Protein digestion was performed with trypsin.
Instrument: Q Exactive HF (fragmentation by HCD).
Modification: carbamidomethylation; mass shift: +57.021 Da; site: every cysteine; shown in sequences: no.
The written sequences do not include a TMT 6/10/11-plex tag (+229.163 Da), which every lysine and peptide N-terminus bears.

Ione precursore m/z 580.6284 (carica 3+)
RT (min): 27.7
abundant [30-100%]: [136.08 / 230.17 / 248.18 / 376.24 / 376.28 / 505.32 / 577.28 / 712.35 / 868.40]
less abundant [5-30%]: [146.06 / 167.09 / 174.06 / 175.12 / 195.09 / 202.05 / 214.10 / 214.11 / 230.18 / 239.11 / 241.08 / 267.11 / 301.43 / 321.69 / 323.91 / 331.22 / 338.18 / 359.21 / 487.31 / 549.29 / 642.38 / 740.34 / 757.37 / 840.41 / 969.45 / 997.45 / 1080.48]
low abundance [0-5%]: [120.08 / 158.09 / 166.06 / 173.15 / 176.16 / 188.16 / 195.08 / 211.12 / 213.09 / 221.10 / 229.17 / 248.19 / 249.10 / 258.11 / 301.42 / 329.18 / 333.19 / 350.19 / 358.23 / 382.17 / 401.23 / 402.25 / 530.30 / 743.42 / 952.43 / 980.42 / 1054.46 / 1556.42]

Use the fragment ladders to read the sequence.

The 3+ precursor ion, m/z 580.6284, has neutral mass 1738.863 Da.

y series from the C-terminal end, starting value H2O + H+ (19.018):
y1 376.28: +357.26 = K(+229.16)
y2 505.32: +129.04 = E
y3 642.38: +137.06 = H
y4 743.42: +101.04 = T
From the last y ion to the whole peptide (MH+): 996.45 = residues left unassigned

b-ion ladder, read starting at the N-terminus, from a single proton (1.007):
b1 359.21: +358.20 = E with the terminal +229.16
b ion 577.28: +218.07 = possibly A + M(+15.99), or M + S (order not shown)
b ion 740.34: +163.06 = Y
b ion 868.40: +128.06 = Q
b ion 997.45: +129.05 = E

So far the sequence reads E(218.07 Da)YQETHEK, with masses in place of the unread parts.

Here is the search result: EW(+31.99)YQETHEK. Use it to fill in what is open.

218.07: W(+31.99), 218.069 by calculation
Peptide mass: 1738.857 Da (calculated).

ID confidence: 90%
Fragment ions: 376.28 (y1); 505.32 (y2); 642.38 (y3); 321.69 (y3^2+); 743.42 (y4); 359.21 (b1); 577.28 (b2); 740.34 (b3); 868.40 (b4); 997.45 (b5); 487.31 (y2-18); 980.42 (b5-17); 1080.48 (b6-18); 331.22 (a1); 549.29 (a2); 712.35 (a3); 840.41 (a4); 969.45 (a5); 211.12 (internal TH-28); 221.10 (internal TH-18); 239.11 (internal TH); 249.10 (internal HE-18); 258.11 (internal QE); 267.11 (internal HE); 136.08 (imm(Y)); 230.17 (intact tag)